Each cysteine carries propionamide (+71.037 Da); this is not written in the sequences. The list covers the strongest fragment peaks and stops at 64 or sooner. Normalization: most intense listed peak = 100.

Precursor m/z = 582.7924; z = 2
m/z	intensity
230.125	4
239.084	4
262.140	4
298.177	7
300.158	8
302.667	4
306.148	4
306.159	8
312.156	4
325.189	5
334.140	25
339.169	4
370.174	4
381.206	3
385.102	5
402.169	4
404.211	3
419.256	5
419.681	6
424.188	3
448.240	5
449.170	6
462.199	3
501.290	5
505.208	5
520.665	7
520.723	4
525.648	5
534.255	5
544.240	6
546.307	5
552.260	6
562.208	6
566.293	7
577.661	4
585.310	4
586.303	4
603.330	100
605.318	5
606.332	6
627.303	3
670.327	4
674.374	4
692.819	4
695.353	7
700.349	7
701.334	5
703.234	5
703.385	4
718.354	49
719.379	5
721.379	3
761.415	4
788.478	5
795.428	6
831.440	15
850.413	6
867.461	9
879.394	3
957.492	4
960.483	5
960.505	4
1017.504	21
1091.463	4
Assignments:
y2 +MR: 306.159
y5 +PSL: 603.330
y6 +D: 718.354
y7 +I: 831.440
y8 +E: 960.483
y9 +G: 1017.504
b3 +FGE: 334.140
y5-NH3: 586.303
y6-H2O: 700.349
y6-NH3: 701.334
b5-H2O: 544.240
a3: 306.148
internal-PSL: 298.177
internal-GEI: 300.158
Match: FGEIDPSLMR
Match probability: 99%
Modified residues: none
Chemical formula: C51H81N13O16S
Theoretical neutral mass: 1163.5645 Da
Backbone bonds with an ion: 6 of 9
Organism: Homo sapiens
Neutral mass: 1163.570 Da
Residues the ladder does not order: P6-L8, M9-R10

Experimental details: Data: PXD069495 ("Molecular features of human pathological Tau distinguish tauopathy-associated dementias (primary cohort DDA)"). Organism(s): Homo sapiens. The proteins were cleaved with trypsin. The instrument in this experiment was timsTOF Pro.